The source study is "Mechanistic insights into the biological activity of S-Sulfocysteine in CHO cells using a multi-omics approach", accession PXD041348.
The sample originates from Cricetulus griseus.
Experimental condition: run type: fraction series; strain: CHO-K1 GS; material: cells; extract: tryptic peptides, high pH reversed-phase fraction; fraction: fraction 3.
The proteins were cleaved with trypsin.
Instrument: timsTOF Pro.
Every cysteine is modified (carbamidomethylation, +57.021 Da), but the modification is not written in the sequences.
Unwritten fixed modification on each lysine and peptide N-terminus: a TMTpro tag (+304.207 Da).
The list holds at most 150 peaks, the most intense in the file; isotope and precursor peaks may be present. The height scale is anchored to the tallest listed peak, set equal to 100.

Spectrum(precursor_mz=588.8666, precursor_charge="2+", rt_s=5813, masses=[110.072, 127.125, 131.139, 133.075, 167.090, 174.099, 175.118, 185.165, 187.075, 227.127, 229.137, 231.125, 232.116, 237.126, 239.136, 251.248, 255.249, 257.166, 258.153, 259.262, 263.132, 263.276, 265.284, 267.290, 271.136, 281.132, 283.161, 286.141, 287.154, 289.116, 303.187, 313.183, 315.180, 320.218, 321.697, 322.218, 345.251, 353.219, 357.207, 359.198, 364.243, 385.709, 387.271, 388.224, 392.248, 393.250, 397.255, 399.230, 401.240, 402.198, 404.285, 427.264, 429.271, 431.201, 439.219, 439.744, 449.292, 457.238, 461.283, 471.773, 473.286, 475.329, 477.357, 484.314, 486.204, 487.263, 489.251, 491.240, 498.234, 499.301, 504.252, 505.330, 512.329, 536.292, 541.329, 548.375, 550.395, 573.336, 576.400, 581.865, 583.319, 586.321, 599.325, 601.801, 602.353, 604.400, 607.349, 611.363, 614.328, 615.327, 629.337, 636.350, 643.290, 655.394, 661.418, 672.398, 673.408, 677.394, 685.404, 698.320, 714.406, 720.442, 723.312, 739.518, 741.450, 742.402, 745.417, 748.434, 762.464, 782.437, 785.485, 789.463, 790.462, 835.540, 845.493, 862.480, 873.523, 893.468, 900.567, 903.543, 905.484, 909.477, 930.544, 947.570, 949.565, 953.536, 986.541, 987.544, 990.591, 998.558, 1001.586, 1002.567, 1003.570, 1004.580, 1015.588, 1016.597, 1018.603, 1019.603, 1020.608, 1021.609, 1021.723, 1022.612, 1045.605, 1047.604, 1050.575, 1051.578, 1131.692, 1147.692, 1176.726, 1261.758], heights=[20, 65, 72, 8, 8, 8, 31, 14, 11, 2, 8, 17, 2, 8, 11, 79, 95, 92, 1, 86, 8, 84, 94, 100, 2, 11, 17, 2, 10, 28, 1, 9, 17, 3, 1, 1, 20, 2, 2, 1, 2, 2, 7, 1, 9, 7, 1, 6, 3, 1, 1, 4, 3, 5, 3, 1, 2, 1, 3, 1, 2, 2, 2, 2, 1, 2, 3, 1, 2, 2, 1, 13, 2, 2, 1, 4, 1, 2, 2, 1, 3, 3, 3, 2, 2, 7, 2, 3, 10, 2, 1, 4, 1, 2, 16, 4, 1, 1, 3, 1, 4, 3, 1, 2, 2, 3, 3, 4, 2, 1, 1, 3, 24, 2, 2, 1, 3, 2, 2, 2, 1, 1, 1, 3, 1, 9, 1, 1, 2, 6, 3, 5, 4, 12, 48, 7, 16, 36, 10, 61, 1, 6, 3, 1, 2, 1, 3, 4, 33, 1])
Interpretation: SIVGEIVR (90%)
Monoisotopic mass: 1175.7199 Da | Precursor error: -1.0 ppm | Share of listed intensity explained: 18% | Bond coverage: 7 of 7 | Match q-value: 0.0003 | Neutral mass: 1175.719 Da
Peaks accounted for:
ion	m/z
y1	175.118
y3	387.271
y5	573.336
y6	672.398
y7	785.485
b1	392.248
b2	505.330
b3	604.400
b4	661.418
b5	790.462
b6	903.543
a3	576.400
a5	762.464
precursor	1176.726
tag reporter	127.125
tag reporter	131.139